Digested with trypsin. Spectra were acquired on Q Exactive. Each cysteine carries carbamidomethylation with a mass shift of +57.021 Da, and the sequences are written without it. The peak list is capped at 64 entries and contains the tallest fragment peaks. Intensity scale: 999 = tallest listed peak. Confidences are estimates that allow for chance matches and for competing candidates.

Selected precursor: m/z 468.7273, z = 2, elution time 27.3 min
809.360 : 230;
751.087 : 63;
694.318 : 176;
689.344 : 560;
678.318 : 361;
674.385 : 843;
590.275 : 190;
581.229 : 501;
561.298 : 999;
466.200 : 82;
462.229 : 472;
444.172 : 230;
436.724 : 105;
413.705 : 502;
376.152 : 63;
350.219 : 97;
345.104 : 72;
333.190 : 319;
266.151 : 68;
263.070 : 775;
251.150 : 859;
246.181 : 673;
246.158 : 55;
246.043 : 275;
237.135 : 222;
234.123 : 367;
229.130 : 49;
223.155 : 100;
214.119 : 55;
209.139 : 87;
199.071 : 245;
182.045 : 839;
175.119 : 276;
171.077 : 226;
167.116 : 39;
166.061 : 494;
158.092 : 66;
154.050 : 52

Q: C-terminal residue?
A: Arginine, R.

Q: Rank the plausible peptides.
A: DM(+15.99)IVESAR, confident

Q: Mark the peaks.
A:
158.092  y(1)-NH3
175.119  y(1)
199.071  b(2)-CH4SO
229.130  y(2)-NH3
246.158  y(2)
263.070  b(2)
333.190  y(3)
376.152  b(3)
436.724  precursor-CH4SO^2
462.229  y(4)
561.298  y(5)
674.385  y(6)

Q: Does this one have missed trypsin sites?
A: No, none.

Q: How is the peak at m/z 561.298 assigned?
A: Ion y(5) is the peak at m/z 561.298: the last 5 residues (VESAR), charge 1+.

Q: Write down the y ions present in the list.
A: y1, y2, y3, y4, y5 and y6.

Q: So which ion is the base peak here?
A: The ion observed at m/z 561.298 is y(5). It represents the last 5 residues (VESAR), charge 1+.